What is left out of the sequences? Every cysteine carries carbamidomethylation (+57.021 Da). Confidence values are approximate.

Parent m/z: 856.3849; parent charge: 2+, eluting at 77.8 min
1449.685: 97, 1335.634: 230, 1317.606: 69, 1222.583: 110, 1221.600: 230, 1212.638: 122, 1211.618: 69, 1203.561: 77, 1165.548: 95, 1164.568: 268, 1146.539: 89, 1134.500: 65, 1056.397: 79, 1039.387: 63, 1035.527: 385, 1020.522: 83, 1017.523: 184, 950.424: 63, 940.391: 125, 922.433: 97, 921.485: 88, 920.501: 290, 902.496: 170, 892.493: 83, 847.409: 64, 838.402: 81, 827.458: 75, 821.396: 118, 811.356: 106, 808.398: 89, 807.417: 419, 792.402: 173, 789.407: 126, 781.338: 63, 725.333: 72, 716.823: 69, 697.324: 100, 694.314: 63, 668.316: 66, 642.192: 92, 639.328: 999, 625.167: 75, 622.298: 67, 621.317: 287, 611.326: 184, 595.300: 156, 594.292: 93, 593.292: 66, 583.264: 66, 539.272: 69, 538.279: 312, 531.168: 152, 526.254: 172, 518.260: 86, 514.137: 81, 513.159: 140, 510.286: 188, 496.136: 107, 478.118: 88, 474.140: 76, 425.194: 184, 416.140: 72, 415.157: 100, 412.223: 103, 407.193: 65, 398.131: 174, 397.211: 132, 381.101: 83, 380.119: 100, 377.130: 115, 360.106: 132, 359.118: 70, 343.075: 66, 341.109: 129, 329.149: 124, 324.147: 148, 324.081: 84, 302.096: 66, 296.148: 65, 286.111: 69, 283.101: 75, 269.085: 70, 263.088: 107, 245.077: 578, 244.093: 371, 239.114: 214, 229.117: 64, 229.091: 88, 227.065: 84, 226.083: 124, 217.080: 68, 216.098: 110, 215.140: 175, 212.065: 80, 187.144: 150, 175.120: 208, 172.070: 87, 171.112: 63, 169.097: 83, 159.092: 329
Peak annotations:
mz,ion
159.092,immonium W
169.097,internal PA
172.070,internal GN
187.144,a2
215.140,b2
216.098,internal NE-CO
226.083,internal NE-H2O
229.091,internal NN
229.117,internal LD
239.114,internal HT
244.093,internal NE
245.077,y2-H2O
263.088,y2
324.147,internal WH
359.118,y3-H2O
360.106,y3-NH3
377.130,y3
397.211,internal PALD
415.157,internal EGNN
416.140,internal DEGN
425.194,internal TWH
510.286,a4
526.254,internal PALDE
531.168,y5-NH3
538.279,b4
621.317,b5-H2O
639.328,b5
668.316,b12++
716.823,b13-NH3++
789.407,b7-H2O
807.417,b7
902.496,b8-H2O
920.501,b8
1017.523,b9-H2O
1035.527,b9
1164.568,b10
1221.600,b11
1335.634,b12
1449.685,b13
Potential peptides:
1) LTWHTPALDEGNNED (confidence 0.99)
Chemical formula: C73H106N20O28; Calculated mass: 1710.7485 Da; Bonds covered: 10 of 14; Protein match: Heterochromatin protein 1 (HP1b-L, C8KIP4); Position in protein: 165-179; Taxon: Bombyx mori; Observed mass: 1710.755 Da; Order taken from the database: L1-T2, W3-H4, P6-A7, E14-D15

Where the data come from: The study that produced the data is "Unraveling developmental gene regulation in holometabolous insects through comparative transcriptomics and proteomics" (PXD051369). Sample from Bombyx mori. The sample: material: whole animal; time: pupa, day 3 post-pupation; stage: pupa. The sample was digested using trypsin. The fragmentation method was HCD, and the measurements were made on Orbitrap Exploris 480.